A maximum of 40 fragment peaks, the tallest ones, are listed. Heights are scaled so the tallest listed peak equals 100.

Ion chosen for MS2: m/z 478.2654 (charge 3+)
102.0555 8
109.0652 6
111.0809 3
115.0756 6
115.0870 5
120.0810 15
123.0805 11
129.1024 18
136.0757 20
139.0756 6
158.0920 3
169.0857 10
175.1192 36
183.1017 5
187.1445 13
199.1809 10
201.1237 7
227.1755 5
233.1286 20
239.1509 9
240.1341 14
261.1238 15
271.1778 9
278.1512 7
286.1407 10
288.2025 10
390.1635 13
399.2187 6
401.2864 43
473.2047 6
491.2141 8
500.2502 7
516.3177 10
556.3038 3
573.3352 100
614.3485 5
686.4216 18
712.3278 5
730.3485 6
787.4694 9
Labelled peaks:
m/z 175.1192: y1 +R
m/z 288.2025: y2 +I
m/z 401.2864: y3 +L
m/z 516.3177: y4 +D
m/z 573.3352: y5 +G
m/z 686.4216: y6 +I
m/z 787.4694: y7 +T
m/z 158.0920: y1-NH3
m/z 271.1778: y2-NH3
m/z 556.3038: y5-NH3
m/z 239.1509: b2-H2O
m/z 240.1341: b2-NH3
m/z 120.0810: b2-H2O^2
m/z 500.2502: b4-NH3
m/z 730.3485: b6-NH3
m/z 199.1809: int. LI-CO
m/z 227.1755: int. LI
m/z 233.1286: int. PY-CO
m/z 261.1238: int. PY
m/z 286.1407: int. IGD
m/z 390.1635: int. PYE
m/z 491.2141: int. PYET
m/z 102.0555: imm E
m/z 136.0757: imm Y
Best match: QKPYETIGDLIR
Match confidence: 99%
Formula: C64H105N17O20; Theoretical neutral mass: 1431.7722 Da; Intensity explained: 77%; Backbone bonds with an ion: 7 of 11; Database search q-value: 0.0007; Protein: Annexin (PTTT1_LOCUS43876, A0A8J9TVY7); Position in protein: 255-266; Taxon: Phaeodactylum tricornutum; Stretches of unproven order: Q1-E5

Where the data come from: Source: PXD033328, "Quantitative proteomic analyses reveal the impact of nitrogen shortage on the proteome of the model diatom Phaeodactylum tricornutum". The sample analysed here came from Phaeodactylum tricornutum. The sample: strain: Pt1 CCMP2561; material: cells; time: 7 days. Peptides were produced with trypsin as the protease. Acquisition: HCD on Q Exactive HF.